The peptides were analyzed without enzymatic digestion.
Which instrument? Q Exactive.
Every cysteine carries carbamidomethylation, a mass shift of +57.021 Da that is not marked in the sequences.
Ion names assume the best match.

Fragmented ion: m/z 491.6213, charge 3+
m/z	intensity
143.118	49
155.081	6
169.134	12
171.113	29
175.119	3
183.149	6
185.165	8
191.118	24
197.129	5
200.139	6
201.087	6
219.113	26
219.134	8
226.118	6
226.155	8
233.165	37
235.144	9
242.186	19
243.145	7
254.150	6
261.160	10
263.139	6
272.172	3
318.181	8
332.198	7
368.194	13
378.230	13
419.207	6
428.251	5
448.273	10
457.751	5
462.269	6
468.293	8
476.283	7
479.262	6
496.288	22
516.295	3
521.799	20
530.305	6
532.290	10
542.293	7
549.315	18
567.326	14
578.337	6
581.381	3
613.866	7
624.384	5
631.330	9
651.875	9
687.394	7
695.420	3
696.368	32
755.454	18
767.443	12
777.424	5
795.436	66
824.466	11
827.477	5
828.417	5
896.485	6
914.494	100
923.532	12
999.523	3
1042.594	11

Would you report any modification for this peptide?
No, none to report.

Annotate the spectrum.
y2 at 219.134; y9 at 914.494; y9 2+ at 457.751; y10 at 1042.594; y10 2+ at 521.799; y11 2+ at 578.337; y12 2+ at 651.875; y13 2+ at 687.394; b2 at 171.113; b3 at 318.181; y9-H2O at 896.485; b7-H2O at 695.420; a2 at 143.118; int(PGV) at 254.150; int(AFI) at 332.198; int(PGVN) at 368.194; int(KAEV) at 428.251; int(PGVNK) at 496.288; int(PGVNKA) at 567.326

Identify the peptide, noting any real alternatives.
#1 VAFIKPGVNKAEVT	secure